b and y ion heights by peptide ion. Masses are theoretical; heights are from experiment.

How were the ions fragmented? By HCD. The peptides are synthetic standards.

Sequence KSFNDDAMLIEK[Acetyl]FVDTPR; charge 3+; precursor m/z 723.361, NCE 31
175.12/5.00 y1; 272.17/25.00 y2; 373.22/45.00 y3; 452.75/5.00 y7²⁺; 488.25/46.00 y4;
587.31/50.98 y5; 707.30/10.00 b6; 734.38/100.00 y6; 778.34/21.00 b7; 846.42/3.00 y14²⁺;
904.49/49.00 y7; 909.38/66.99 b8; 1022.46/77.00 b9; 1033.53/71.00 y8; 1135.55/25.00 b10;
1146.62/21.00 y9; 1264.59/16.00 b11

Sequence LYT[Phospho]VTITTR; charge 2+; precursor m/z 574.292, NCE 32
175.12/7.00 y1; 276.17/4.00 y2; 277.15/17.00 b2; 377.21/16.00 y3; 458.17/11.00 b3;
490.30/21.00 y4; 517.75/2.00 y8²⁺; 591.35/100.00 y5; 690.41/35.01 y6; 871.43/6.00 y7;
872.42/2.00 b7; 1034.49/2.00 y8

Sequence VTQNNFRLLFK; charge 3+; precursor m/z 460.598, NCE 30
147.11/18.99 y1; 201.12/15.00 b2; 294.18/22.00 y2; 407.27/4.00 y3; 469.28/3.00 y7²⁺;
520.35/3.00 y4; 526.31/21.00 y8²⁺; 590.34/43.99 y9²⁺; 640.86/100.00 y10²⁺; 676.45/4.00 y5;
823.52/4.00 y6; 937.56/6.00 y7; 1051.60/15.00 y8

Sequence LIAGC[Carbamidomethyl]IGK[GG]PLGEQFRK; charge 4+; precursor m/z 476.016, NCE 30
147.11/11.00 y1; 227.18/20.00 b2; 303.21/2.00 y2; 325.52/3.00 y8³⁺; 382.71/5.00 y6²⁺;
406.23/2.00 y9³⁺; 450.28/5.00 y3; 462.93/2.00 y11³⁺; 487.77/56.98 y8²⁺; 515.26/5.00 b5;
516.28/18.01 y12³⁺; 535.28/10.00 y13³⁺; 558.96/15.00 y14³⁺; 578.34/9.00 y4; 596.66/3.00 y15³⁺;
608.84/18.99 y9²⁺; 628.35/4.00 b6; 637.35/100.00 y10²⁺; 693.90/56.01 y11²⁺; 707.38/6.00 y5;
764.40/33.01 y6; 773.91/17.00 y12²⁺; 802.42/29.00 y13²⁺; 837.94/16.00 y14²⁺; 877.49/7.00 y7;
974.54/75.00 y8; 1273.70/3.00 y10

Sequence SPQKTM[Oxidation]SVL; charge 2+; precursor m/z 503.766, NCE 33
132.10/100.00 y1; 185.09/45.00 b2; 231.17/23.00 y2; 345.17/23.00 b6²⁺; 388.68/29.00 b7²⁺;
441.25/14.00 b4; 460.25/54.00 y8²⁺; 542.29/25.00 b5; 689.33/26.00 b6; 694.38/31.01 y6;
776.36/54.00 b7; 822.44/16.00 y7; 875.43/14.00 b8

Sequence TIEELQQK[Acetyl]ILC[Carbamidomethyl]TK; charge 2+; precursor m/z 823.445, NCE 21
147.11/14.00 y1; 215.14/26.00 b2; 248.16/37.01 y2; 344.18/15.00 b3; 408.19/100.00 y3;
473.22/30.00 b4; 521.28/89.99 y4; 530.79/3.00 y8²⁺; 586.31/26.00 b5; 587.34/7.00 y9²⁺;
634.36/36.01 y5; 651.86/10.00 y10²⁺; 714.37/18.01 b6; 716.38/73.00 y11²⁺; 772.92/3.00 y12²⁺;
804.46/38.99 y6; 842.43/16.00 b7; 932.52/46.00 y7; 1012.53/26.00 b8; 1060.58/64.01 y8;
1125.61/46.00 b9; 1173.67/31.01 y9; 1238.70/39.99 b10; 1302.71/26.00 y10; 1398.73/16.00 b11;
1431.75/30.00 y11; 1499.78/5.00 b12

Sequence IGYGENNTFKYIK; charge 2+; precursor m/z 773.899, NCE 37
147.11/100.00 y1; 171.11/37.01 b2; 260.20/52.98 y2; 334.18/5.00 b3; 391.20/5.00 b4;
423.26/56.98 y3; 514.28/6.00 y8²⁺; 551.36/50.98 y4; 607.31/24.00 y10²⁺; 688.85/11.00 y11²⁺;
698.42/35.01 y5; 717.36/16.00 y12²⁺; 799.47/30.00 y6; 913.51/25.00 y7; 1027.56/38.99 y8;
1213.62/50.00 y10; 1287.60/12.00 b11; 1433.71/14.00 y12

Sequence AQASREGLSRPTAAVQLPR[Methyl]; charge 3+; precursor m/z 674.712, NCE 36
189.13/49.00 y1; 200.10/60.01 b2; 271.14/13.00 b3; 286.19/14.00 y2; 399.27/5.00 y3;
483.79/6.00 y9²⁺; 514.27/12.00 b5; 527.33/15.00 y4; 528.78/70.02 b10²⁺; 605.36/7.00 y11²⁺;
626.40/18.01 y5; 663.35/36.01 b13²⁺; 690.41/52.98 y13²⁺; 697.44/32.01 y6; 698.87/37.99 b14²⁺;
700.34/8.00 b7; 748.40/34.01 b15²⁺; 754.93/36.01 y14²⁺; 768.47/23.00 y7; 812.43/98.00 b16²⁺;
813.42/35.01 b8; 868.97/66.02 b17²⁺; 876.50/6.00 y16²⁺; 900.45/15.00 b9; 917.50/35.01 b18²⁺;
966.57/100.00 y9